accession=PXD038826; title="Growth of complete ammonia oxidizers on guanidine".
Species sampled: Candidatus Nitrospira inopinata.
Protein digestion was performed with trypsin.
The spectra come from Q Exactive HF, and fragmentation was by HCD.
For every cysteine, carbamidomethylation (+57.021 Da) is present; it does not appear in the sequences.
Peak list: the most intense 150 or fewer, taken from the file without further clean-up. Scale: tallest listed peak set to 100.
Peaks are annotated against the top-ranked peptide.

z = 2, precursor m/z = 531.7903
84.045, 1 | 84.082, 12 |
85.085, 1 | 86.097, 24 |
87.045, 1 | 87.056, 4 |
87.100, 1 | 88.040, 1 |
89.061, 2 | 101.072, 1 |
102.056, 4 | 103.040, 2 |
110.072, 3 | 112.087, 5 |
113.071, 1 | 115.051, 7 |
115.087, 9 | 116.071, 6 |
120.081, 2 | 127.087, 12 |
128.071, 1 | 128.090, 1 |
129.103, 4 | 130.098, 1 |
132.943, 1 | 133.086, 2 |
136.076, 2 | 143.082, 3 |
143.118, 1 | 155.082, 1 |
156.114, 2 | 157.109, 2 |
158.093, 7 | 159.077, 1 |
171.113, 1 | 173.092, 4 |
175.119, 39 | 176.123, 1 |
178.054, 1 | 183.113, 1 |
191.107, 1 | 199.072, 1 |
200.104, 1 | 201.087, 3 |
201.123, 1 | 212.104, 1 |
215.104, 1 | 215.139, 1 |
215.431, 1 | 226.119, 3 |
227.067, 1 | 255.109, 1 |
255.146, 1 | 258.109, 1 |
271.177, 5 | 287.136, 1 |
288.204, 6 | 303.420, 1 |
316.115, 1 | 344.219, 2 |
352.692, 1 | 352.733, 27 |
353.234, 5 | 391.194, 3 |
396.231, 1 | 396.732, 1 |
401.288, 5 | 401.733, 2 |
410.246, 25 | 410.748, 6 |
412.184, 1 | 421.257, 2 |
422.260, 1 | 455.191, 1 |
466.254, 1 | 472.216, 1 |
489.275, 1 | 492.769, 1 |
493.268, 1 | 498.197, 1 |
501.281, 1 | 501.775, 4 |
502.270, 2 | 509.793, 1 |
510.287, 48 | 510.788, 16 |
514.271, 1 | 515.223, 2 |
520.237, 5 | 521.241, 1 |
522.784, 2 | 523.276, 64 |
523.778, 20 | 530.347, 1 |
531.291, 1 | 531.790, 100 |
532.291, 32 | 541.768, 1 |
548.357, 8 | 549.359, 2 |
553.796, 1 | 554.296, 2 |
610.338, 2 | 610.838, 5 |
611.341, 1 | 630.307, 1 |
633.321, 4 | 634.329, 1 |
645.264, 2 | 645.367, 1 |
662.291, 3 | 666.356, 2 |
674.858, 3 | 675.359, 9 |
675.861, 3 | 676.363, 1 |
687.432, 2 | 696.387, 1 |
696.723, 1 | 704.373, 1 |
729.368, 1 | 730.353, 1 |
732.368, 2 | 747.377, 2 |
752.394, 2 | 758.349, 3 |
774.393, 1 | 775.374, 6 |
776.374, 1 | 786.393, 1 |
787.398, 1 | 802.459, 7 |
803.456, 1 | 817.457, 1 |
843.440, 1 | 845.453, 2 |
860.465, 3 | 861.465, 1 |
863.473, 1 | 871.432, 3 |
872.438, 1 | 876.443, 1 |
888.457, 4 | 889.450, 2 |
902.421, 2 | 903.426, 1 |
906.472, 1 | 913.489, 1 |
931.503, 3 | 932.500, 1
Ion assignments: 531.790 p(2+) | 523.276 p-NH3(2+) | 175.119 y(1) | 532.291 p(2+)+i | 86.097 imm L/I | 523.778 p-NH3(2+)+i | 548.357 y(4) | 158.093 y(1)-NH3 | 288.204 y(2) | 775.374 b(7) | 112.087 imm R-NH3 | 271.177 y(2)-NH3 | 401.288 y(3) | 888.457 b(8) | 758.349 b(7)-NH3 | 662.291 b(6) | 860.465 a(8) | 871.432 b(8)-NH3 | 120.081 imm F | 747.377 a(7) | 515.223 b(5) | 522.784 p-H2O(2+) | 157.109 y(1)-H2O | 645.264 b(6)-NH3 | 549.359 y(4)+i | 176.123 y(1)+i | 498.197 b(5)-NH3 | 776.374 b(7)+i | 84.045 imm Q-NH3 | 872.438 b(8)-NH3+i | 530.347 y(4)-H2O | 87.100 imm L/I+i | 861.465 a(8)+i | 101.072 imm Q
Sequence: (carb)-QQGGTFILR
Chance of being right: 70%
Alternative assignments: another sequence or form (confidence 30%)